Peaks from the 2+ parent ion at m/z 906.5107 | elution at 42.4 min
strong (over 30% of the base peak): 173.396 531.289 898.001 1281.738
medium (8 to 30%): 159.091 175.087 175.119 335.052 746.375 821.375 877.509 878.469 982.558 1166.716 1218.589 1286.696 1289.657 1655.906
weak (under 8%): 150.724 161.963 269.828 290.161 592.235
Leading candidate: RGPIFANILLADELNR - good, 90%
Formula: C81H134N24O23 | Calculated monoisotopic mass: 1811.0054 Da | Precursor mass error: +0.8 ppm | Backbone bonds with an ion: 4 of 15 | Residues the ladder does not order: G2-A11, E13-N15
Matched peaks: y1 at 175.119; y4 at 531.289; precursor-17^2 at 898.001; b11 at 1166.716; b12 at 1281.738; y15 at 1655.906

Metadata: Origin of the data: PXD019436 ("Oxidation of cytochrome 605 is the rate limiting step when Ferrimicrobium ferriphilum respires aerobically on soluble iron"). Taxon: Ferrimicrobium acidiphilum DSM 19497. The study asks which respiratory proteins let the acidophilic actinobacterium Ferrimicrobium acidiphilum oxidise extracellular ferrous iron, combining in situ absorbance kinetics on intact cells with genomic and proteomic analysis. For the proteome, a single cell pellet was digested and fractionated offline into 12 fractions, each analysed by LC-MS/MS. Experimental condition: run type: fraction series; strain: DSM 19497; material: cells; fraction: basic reverse phase fraction 03. Peptides were produced with trypsin as the protease. Instrument = Orbitrap Fusion; fragmentation = HCD.